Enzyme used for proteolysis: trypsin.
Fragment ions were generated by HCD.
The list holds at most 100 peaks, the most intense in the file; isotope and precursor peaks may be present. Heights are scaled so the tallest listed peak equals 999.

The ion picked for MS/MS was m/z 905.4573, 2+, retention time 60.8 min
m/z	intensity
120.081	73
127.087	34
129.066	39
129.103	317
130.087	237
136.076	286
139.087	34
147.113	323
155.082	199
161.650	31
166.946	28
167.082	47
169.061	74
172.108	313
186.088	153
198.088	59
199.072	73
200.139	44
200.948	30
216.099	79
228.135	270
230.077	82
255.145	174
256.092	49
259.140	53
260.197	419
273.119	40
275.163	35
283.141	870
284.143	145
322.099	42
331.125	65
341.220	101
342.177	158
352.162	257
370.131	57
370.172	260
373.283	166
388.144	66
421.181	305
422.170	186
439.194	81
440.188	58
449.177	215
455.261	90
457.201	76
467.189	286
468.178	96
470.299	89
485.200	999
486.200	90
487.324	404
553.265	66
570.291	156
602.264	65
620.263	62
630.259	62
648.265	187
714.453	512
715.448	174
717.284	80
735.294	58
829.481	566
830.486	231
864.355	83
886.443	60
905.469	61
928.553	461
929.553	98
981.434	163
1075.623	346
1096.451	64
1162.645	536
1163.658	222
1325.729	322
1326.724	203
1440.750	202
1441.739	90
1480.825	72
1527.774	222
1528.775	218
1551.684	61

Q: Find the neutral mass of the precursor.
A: First m/z − 1.00728, then × 2: 1808.900 Da.

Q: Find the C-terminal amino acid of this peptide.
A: K, lysine.

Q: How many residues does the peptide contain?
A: It has 16 residues.

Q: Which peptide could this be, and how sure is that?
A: PGQSN[Deamidated]YSFVDNLNLLK (99%)

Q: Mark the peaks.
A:
| m/z | ion |
|---|---|
| 147.113 | y1 |
| 260.197 | y2 |
| 373.283 | y3 |
| 487.324 | y4 |
| 714.453 | y6 |
| 829.481 | y7 |
| 928.553 | y8 |
| 1075.623 | y9 |
| 1162.645 | y10 |
| 1325.729 | y11 |
| 1440.750 | y12 |
| 1527.774 | y13 |
| 155.082 | b2 |
| 283.141 | b3 |
| 370.172 | b4 |
| 485.200 | b5 |
| 648.265 | b6 |
| 735.294 | b7 |
| 981.434 | b9 |
| 1096.451 | b10 |
| 129.103 | y1-H2O |
| 130.087 | y1-NH3 |
| 470.299 | y4-NH3 |
| 352.162 | b4-H2O |
| 467.189 | b5-H2O |
| 468.178 | b5-NH3 |
| 630.259 | b6-H2O |
| 717.284 | b7-H2O |
| 864.355 | b8-H2O |
| 127.087 | a2 |
| 255.145 | a3 |
| 342.177 | a4 |
| 186.088 | internal GQ |
| 198.088 | internal QS-H2O |
| 200.139 | internal NL-CO |
| 216.099 | internal QS |
| 228.135 | internal NL |
| 230.077 | internal DN |
| 273.119 | internal GQS |
| 331.125 | internal QSN[Deamidated] |
| 341.220 | internal LNL |
| 388.144 | internal GQSN[Deamidated] |
| 455.261 | internal NLNL |
| 120.081 | imm F |
| 136.076 | imm Y |
| 284.143 | b3 isotope |
| 486.200 | b5 isotope |
| 830.486 | y7 isotope |
| 929.553 | y8 isotope |
| 1163.658 | y10 isotope |
| 1326.724 | y11 isotope |
| 1528.775 | y13 isotope |

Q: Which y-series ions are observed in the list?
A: y1, y2, y3, y4, y6, y7, y8, y9, y10, y11, y12 and y13.

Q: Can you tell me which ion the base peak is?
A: Ion b5 is the peak at m/z 485.200: the first 5 residues (PGQSN), charge 1+.

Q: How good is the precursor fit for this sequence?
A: The m/z should be 905.4545 in theory, so the error is +3.1 ppm.

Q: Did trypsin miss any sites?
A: Zero.